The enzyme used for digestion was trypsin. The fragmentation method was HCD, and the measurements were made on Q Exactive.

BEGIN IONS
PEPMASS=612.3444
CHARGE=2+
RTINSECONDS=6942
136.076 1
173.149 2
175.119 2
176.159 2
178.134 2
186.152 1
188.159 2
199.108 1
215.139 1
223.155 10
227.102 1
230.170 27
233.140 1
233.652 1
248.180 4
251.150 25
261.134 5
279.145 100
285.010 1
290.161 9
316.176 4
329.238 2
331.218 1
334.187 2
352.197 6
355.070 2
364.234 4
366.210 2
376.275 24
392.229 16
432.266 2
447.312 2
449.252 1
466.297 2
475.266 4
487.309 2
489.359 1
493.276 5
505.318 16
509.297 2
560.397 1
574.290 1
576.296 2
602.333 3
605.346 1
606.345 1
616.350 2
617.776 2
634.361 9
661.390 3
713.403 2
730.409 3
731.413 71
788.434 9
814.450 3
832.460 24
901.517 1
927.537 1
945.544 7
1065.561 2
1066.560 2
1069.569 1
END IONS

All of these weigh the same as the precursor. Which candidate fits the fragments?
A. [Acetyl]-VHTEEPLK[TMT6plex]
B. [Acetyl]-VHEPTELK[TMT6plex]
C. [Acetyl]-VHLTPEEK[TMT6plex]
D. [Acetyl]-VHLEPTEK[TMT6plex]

C

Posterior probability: 99%
Marked peaks: 279.15: b2, 731.41: y4, 230.17: intact tag, 251.15: a2, 832.46: y5, 376.28: y1, 392.23: b3, 505.32: y2, 634.36: y3, 945.54: y6, 352.20: int HLT, 493.28: b4, 261.13: b2-H2O, 364.23: a3, 475.27: b4-H2O, 814.45: y5-H2O, 487.31: y2-H2O, 616.35: y3-H2O, 713.40: y4-H2O, 366.21: y4++, 334.19: int HLT-H2O, 199.11: int TP, 227.10: int PE, 215.14: int LT, 449.25: int HLTP, 927.54: y6-H2O